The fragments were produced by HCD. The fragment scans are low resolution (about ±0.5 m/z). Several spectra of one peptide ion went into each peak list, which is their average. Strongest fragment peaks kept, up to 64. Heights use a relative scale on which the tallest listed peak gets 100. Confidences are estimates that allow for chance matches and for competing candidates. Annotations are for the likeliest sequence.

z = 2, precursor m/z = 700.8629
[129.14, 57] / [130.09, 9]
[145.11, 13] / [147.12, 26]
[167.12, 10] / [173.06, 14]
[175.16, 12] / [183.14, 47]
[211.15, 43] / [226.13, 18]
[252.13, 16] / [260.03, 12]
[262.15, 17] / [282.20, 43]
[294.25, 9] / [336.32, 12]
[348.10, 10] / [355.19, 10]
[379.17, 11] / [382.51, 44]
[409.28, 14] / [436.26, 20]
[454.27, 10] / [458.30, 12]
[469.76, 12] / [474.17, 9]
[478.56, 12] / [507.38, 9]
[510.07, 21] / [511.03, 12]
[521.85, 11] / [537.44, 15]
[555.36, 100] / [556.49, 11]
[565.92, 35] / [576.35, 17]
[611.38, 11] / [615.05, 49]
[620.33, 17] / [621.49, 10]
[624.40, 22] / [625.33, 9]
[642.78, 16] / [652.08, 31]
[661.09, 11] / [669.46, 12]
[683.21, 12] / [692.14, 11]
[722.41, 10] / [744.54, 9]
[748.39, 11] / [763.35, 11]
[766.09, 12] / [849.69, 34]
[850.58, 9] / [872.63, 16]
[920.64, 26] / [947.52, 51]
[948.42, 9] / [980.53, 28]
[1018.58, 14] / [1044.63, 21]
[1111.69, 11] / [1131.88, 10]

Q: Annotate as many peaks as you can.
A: 147.12 = y1, 262.15 = y2, 458.30 = y4, 555.36 = y5, 722.41 = y6, 947.52 = y8, 1018.58 = y9, 510.07 = y9++, 615.05 = y11++, 173.06 = b2, 454.27 = b5, 129.14 = y1-H2O, 624.40 = y6-H3PO4, 849.69 = y8-H3PO4, 920.64 = y9-H3PO4, 565.92 = y11-H3PO4++, 252.13 = b3-H2O, 436.26 = b5-H2O, 748.39 = b8-H3PO4, 145.11 = a2, 355.19 = a4, 652.08 = precursor-H3PO4++, 692.14 = precursor-H2O++, 556.49 = y5 13C, 625.33 = y6-H3PO4 13C, 948.42 = y8 13C

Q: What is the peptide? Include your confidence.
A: ATPIAPKS[Phospho]PPVDK [secure]

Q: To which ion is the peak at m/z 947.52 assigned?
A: The annotation at m/z 947.52 is y8, which stands for the last 8 residues (PKSPPVDK), charge 1+.

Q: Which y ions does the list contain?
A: y1, y2, y4, y5, y6, y8, y9 and y11.